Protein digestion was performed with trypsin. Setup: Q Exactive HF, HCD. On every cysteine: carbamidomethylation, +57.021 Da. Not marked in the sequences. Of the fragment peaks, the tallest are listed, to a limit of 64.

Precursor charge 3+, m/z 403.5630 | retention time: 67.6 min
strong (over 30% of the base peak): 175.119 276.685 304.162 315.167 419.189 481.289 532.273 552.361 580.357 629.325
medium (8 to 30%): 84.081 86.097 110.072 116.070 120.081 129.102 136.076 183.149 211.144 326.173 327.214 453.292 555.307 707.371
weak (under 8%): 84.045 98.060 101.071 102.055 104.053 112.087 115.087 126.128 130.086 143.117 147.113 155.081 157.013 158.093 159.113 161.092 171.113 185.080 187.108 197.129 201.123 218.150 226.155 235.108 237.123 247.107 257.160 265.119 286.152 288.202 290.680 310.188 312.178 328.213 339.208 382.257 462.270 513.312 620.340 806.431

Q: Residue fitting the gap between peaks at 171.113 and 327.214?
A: The gap is 156.101, which matches arginine (R), residue mass 156.101.

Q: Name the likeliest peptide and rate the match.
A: VARPGVPLDER [99%]

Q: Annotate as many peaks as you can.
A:
- 304.16: y2
- 552.36: a6
- 481.29: b5
- 580.36: b6
- 315.17: y5++
- 629.33: y5
- 532.27: y4
- 419.19: y3
- 175.12: y1
- 183.15: PL-CO internal
- 86.10: Imm-L/I
- 327.21: b3
- 453.29: a5
- 211.14: PL internal
- 326.17: PLD internal
- 555.31: y10++
- 143.12: a2
- 112.09: Imm-R-NH3
- 339.21: b7++
- 84.05: Imm-E-H2O
- 290.68: b6++
- 158.09: y1-NH3
- 197.13: VP internal
- 310.19: b3-NH3
- 286.15: y2-H2O
- 155.08: PG internal
- 171.11: b2
- 102.06: Imm-E